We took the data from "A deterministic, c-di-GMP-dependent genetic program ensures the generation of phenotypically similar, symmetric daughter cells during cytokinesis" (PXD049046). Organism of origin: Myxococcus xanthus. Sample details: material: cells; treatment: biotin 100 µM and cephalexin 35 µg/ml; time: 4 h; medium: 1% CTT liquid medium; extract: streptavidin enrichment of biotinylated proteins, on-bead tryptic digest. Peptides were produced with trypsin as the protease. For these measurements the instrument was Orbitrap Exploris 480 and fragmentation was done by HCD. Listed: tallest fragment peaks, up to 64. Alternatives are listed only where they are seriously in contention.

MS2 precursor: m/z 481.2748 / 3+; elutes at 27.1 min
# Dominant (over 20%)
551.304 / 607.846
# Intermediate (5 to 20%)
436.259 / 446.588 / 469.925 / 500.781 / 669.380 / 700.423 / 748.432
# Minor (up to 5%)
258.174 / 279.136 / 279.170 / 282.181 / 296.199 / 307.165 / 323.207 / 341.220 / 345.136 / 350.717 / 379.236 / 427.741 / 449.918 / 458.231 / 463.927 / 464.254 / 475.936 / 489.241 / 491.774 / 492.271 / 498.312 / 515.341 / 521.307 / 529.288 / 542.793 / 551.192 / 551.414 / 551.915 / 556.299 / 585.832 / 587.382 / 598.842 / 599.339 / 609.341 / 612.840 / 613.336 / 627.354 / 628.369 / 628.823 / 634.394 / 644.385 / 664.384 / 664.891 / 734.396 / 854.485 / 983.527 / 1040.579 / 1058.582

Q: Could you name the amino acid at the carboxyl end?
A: Arginine (R)

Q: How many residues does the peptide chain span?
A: Residue count: 12.

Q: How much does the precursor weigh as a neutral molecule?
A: The value is 1440.803 Da, the product of (m/z − 1.00728) and 3.

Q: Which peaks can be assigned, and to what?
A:
515.341  y4
258.174  y4^2
644.385  y5 +E
379.236  y6^2 +I
436.259  y7^2 +N
500.781  y8^2 +E
551.304  y9^2 +T
607.846  y10^2 +L
664.384  y11^2 +L
341.220  b3 +NLL
498.312  y4-NH3
627.354  y5-NH3
854.485  y7-NH3
427.741  y7-NH3^2
983.527  y8-NH3
491.774  y8-H2O^2
492.271  y8-NH3^2
542.793  y9-NH3^2
598.842  y10-H2O^2
599.339  y10-NH3^2
323.207  b3-H2O
664.891  y11^2 isotope

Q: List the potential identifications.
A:
#1 NLLTENIEALRR (99%)

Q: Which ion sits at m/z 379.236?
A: Identity of m/z 379.236: y6^2 - the last 6 residues (IEALRR), charge 2+.

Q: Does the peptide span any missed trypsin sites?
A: 1 found, after R11.

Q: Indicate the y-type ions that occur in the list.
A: y4, y5, y6, y7, y8, y9, y10 and y11.